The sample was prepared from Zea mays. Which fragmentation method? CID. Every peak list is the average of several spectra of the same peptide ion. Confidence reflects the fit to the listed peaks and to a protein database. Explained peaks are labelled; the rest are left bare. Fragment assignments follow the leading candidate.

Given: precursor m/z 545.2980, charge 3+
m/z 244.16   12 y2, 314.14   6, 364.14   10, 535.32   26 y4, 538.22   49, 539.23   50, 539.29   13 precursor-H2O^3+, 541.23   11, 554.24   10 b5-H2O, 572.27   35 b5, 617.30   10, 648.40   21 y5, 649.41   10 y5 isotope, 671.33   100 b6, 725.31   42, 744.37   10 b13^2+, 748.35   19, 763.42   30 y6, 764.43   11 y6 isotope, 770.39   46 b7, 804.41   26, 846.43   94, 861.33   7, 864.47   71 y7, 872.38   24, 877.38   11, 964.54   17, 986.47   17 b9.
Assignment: KQEEGVVTN[+0.9840]LYKPK
Probability correct: 99%
Modified residues: deamidation on N9
Molecular formula: C73H120N18O24
Calculated monoisotopic mass: 1632.8723 Da
Order not fixed by the main ion series: K1-G5, Y11-K12